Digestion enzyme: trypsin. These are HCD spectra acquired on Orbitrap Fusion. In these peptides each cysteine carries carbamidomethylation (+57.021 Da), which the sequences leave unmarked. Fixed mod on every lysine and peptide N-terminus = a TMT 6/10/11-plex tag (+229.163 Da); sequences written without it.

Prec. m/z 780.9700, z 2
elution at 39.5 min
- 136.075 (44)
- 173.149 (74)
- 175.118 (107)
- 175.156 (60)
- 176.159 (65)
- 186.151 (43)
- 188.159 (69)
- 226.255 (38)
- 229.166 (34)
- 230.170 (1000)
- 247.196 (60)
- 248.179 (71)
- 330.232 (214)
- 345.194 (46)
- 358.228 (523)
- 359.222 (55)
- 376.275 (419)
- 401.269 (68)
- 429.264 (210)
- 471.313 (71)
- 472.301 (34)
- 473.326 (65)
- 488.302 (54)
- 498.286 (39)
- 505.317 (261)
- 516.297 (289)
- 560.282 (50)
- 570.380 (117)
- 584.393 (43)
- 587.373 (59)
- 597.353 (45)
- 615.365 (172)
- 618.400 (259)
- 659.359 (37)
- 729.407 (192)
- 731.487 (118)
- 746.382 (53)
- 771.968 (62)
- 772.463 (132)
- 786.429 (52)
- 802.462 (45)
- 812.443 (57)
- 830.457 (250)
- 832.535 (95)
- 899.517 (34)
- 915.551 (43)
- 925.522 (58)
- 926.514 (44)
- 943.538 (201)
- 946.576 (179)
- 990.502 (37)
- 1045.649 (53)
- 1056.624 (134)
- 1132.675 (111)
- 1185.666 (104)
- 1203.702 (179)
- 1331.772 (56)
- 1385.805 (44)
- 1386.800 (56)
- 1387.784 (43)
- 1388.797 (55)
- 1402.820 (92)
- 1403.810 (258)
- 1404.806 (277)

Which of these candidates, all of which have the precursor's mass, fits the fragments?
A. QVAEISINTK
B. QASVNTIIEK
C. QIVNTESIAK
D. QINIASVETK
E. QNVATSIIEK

B - QASVNTIIEK.

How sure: 99%
Assignments:
- y1, 376.275
- y2, 505.317
- y3, 618.400
- y4, 731.487
- y5, 832.535
- y6, 946.576
- y7, 1045.649
- y8, 1132.675
- y9, 1203.702
- b1, 358.228
- b2, 429.264
- b3, 516.297
- b4, 615.365
- b5, 729.407
- b6, 830.457
- b7, 943.538
- b8, 1056.624
- b9, 1185.666
- b3-H2O, 498.286
- b4-H2O, 597.353
- b6-H2O, 812.443
- b7-H2O, 925.522
- b7-NH3, 926.514
- a1, 330.232
- a2, 401.269
- a3, 488.302
- a4, 587.373
- a6, 802.462
- parent-H2O 2+, 771.968
- parent-NH3 2+, 772.463
- tag ion, 230.170